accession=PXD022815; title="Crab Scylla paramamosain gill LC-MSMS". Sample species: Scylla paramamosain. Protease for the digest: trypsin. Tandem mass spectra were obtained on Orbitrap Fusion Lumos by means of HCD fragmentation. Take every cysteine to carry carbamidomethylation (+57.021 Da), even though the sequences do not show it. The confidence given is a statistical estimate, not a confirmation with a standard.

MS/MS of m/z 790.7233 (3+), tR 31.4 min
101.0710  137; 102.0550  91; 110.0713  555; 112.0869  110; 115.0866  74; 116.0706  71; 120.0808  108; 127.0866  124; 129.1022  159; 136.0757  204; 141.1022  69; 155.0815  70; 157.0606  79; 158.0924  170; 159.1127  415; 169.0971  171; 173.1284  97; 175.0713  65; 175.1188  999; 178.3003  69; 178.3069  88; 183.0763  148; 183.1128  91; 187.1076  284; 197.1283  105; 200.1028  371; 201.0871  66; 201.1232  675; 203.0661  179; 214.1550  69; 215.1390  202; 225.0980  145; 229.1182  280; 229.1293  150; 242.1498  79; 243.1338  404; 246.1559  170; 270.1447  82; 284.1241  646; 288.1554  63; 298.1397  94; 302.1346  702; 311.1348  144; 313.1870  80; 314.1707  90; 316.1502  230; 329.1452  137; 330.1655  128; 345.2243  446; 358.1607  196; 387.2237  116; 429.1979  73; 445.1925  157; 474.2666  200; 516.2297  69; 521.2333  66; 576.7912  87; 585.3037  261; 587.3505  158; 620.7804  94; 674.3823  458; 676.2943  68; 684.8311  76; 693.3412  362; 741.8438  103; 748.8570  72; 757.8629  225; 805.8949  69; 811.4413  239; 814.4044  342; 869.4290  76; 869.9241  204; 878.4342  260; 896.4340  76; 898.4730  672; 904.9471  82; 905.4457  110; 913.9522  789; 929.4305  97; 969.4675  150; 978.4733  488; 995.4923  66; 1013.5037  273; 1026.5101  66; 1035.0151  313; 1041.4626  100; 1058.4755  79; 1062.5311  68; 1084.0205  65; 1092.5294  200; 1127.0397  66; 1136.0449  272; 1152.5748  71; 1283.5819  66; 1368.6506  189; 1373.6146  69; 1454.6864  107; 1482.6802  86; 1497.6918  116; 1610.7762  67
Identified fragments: 175.12 y1, 913.95 y16++, 302.13 b3, 201.12 int. SI, 898.47 y8, 284.12 b3-H2O, 110.07 imm H, 978.47 y17++, 674.38 y6, 345.22 y3, 159.11 a2, 243.13 int. LE, 200.10 int. AQ, 693.34 y12++, 814.40 y14++, 1035.02 y18++, 187.11 b2, 229.12 int. DL, 1013.50 y9, 1136.04 y20++, 585.30 y10++, 878.43 y15++, 811.44 y7, 316.15 int. SDL, 757.86 y13++, 869.92 y15-NH3++, 215.14 int. LE-CO, 474.27 y4, 1092.53 y19++, 358.16 int. DLE, 1368.65 y12-NH3, 203.07 int. SD, 169.10 b2-H2O, 246.16 y2, 158.09 y1-NH3, 587.35 y5, 445.19 int. SDLE, 969.47 y17-H2O++, 229.13 y2-NH3, 183.08 int. EA-H2O, 225.10 int. SH, 311.13 int. EAQ-H2O, 101.07 imm Q, 329.15 int. EAQ, 330.17 int. LES, 1497.69 y13-NH3, 905.45 y16-NH3++, 112.09 imm R-NH3, 1454.69 b13-H2O, 173.13 int. SI-CO, 298.14 int. SDL-H2O, 183.11 int. SI-H2O, 102.06 imm E, 314.17 int. LEA, 576.79 y10-NH3++, 904.95 y16-H2O++, 313.19 int. AQL, 242.15 int. QL, 869.43 y15-H2O++, 684.83 y12-NH3++, 429.20 int. DLEA, 748.86 y13-H2O++, 1152.57 y10-NH3, 214.16 int. QL-CO, 805.89 y14-NH3++, 1610.78 y14-NH3, 1127.04 y20-H2O++, 1026.51 y18-NH3++, 995.49 y9-H2O, 201.09 int. EA, 1084.02 y19-NH3++, 175.07 int. SD-CO
Likeliest peptide: VSDLEAQLESERDSHSIEVAR
Est. probability: 99%
Modified residues: none
Monoisotopic mass: 2369.1459 Da
Intensity explained: 87%
Bonds covered: 19 of 20
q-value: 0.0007
Taxon: Scylla paramamosain
Precursor neutral mass: 2369.148 Da
Order taken from the database: S10-E11